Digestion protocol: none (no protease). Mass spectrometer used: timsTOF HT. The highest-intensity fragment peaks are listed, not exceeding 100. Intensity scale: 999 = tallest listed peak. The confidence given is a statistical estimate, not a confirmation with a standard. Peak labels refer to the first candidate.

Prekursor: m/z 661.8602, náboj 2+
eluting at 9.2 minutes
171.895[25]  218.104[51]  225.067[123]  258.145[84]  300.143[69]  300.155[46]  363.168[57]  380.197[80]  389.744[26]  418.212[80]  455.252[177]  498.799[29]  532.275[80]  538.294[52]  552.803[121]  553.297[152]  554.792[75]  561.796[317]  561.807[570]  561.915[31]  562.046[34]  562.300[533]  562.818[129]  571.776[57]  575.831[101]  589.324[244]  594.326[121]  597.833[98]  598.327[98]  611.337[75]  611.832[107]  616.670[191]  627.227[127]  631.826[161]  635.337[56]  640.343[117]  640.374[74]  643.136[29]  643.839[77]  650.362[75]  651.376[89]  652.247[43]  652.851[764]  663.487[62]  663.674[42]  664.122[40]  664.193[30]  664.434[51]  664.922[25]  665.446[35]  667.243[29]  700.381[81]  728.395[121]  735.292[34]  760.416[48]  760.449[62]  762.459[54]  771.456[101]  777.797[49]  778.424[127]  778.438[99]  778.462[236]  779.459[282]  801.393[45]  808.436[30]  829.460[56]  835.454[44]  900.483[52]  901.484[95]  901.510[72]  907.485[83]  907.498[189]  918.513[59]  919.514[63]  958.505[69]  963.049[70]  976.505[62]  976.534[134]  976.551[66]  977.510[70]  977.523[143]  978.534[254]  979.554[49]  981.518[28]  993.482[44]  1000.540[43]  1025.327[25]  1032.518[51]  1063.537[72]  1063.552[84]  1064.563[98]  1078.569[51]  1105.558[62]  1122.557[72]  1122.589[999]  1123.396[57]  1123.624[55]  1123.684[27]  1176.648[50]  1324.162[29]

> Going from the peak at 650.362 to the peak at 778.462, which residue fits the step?
The residue mass of lysine (K) is 128.095, which matches the gap of 128.100.

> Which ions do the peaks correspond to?
650.362: y5+; 778.462: y6+; 907.498: y7+; 978.534: y8+; 1122.589: y10+; 561.796: y10++; 611.337: y11++; 258.145: b3+; 829.460: b8+; 900.483: b9+; 1063.552: b10+; 532.275: b10++; 1176.648: b11+; 1105.558: y10-NH3+; 552.803: y10-H2O++; 652.851: precursor-H2O++; 1064.563: b10+ isotope

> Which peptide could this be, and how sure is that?
TVGSAEKRAYLQ [very strong]

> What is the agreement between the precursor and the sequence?
A theoretical m/z of 661.8568 puts the error at +5.2 ppm.

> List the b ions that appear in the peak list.
b3, b8, b9, b10 and b11.